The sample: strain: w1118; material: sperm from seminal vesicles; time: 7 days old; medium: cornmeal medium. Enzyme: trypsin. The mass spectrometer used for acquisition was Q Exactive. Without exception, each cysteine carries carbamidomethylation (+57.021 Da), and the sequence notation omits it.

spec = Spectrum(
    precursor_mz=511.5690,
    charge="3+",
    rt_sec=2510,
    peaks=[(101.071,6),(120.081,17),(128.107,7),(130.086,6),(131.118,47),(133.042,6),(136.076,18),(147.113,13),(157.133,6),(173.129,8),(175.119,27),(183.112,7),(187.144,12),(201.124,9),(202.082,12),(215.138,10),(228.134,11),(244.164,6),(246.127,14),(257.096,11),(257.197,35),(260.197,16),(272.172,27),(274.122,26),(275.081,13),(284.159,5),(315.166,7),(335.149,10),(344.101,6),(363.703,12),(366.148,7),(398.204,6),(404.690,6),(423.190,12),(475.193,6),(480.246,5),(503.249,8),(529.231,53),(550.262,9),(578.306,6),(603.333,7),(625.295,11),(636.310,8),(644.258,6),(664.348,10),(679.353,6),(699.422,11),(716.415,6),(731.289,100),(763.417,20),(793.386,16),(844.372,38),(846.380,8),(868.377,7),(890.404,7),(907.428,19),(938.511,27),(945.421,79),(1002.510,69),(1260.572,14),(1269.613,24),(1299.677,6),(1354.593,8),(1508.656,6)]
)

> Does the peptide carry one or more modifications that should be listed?
Modifications to report: none.

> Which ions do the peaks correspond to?
y1 +R: 175.119
y2 +C: 335.149
y4 +GH: 529.231
y5 +D: 644.258
y6 +S: 731.289
y6²⁺: 366.148
y7 +I: 844.372
y8 +T: 945.421
b2 +LC: 274.122
b4 +NS: 475.193
a2: 246.127
int NSL: 315.166
imm(C(cam)): 133.042

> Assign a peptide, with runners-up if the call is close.
LCNSLTISDGHCR
Certainty: almost certain, 99%

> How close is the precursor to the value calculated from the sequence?
Computed m/z 511.5697, giving -1.3 ppm error.

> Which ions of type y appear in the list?
y1, y2, y4, y5, y6, y7 and y8.